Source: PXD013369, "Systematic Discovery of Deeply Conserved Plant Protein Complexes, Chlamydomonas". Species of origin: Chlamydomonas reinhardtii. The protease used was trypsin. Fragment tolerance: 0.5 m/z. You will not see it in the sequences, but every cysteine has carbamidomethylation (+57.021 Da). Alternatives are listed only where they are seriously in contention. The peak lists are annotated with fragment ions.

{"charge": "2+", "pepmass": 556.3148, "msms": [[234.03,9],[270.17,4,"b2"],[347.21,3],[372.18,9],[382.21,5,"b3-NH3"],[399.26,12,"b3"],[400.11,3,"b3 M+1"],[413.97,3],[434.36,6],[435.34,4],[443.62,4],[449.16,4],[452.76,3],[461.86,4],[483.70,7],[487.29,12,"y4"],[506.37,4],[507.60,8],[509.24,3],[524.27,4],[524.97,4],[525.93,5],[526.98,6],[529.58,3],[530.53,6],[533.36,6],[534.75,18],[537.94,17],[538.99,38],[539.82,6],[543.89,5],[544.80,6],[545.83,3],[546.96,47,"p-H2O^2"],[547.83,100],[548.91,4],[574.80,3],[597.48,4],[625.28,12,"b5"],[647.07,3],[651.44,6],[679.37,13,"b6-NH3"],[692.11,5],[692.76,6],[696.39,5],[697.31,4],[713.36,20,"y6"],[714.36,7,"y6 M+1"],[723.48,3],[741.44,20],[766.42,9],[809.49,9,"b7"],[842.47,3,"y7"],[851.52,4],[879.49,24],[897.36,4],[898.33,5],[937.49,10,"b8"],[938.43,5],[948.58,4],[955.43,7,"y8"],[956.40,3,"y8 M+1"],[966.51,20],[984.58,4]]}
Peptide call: RLEPEALQR [almost certain]
Monoisotopic mass: 1110.6146 Da
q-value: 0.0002
Protein's organism: Chlamydomonas reinhardtii
Residues the ladder does not order: P4-E5, A6-L7